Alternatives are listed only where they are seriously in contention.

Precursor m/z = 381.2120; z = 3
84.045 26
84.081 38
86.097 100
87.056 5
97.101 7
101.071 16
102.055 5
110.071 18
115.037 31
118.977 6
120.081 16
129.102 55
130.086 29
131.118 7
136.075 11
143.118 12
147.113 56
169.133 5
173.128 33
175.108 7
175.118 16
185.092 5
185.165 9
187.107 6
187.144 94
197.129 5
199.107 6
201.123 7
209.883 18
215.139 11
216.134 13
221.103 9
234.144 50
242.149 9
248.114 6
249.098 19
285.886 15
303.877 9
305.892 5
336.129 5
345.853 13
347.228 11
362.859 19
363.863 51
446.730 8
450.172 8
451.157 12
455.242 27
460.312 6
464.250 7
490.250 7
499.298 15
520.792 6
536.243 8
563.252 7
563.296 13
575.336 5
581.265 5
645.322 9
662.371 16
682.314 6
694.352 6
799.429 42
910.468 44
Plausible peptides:
1. TLQHSDILSK, almost certain
Modified residues: none | Chemical formula: C49H84N14O17 | Monoisotopic mass: 1140.6139 Da | Precursor error: +0.2 ppm | Cleavages seen: 9 of 9 | Protein match: Uncharacterized protein (NCAV_0122, A0A2K5ANV6) | Residues: 363-372 | Protein's organism: Candidatus Nitrosocaldus | Observed mass: 1140.614 Da | Order not fixed by the main ion series: none
Fragment matches: [(84.05, "imm(Q-NH3)"), (84.08, "imm(K-NH3)"), (86.10, "imm(L/I)"), (101.07, "imm(Q)"), (110.07, "imm(H)"), (129.10, "y1-H2O"), (130.09, "y1-NH3"), (147.11, "y1"), (173.13, "internal LS-CO"), (187.14, "a2"), (197.13, "b2-H2O"), (201.12, "internal LS"), (215.14, "b2"), (216.13, "y2-H2O"), (234.14, "y2"), (242.15, "internal LQ"), (347.23, "y3"), (455.24, "y8-H2O²⁺"), (460.31, "y4"), (464.25, "y8²⁺"), (520.79, "y9²⁺"), (575.34, "y5"), (662.37, "y6"), (682.31, "b6"), (799.43, "y7"), (910.47, "y8-NH3")]

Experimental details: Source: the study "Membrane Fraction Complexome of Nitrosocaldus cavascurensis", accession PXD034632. Source organism: Candidatus Nitrosocaldus cavascurensis. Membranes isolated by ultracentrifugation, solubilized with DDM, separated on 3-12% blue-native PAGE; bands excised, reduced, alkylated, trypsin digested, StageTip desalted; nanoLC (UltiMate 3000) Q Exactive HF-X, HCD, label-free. Recorded for this sample: material: cell membrane fraction; medium: freshwater medium with 1 mM ammonium chloride and 1 mM pyruvate; setting: bioreactor batch culture at 68 °C, pH 7.0; extract: n-dodecyl-beta-D-maltoside solubilized membrane proteins, blue-native PAGE gel bands. Digestion of the proteins employed trypsin. Processing: isotope clusters collapsed and converted to charge 1; other peaks left as measured.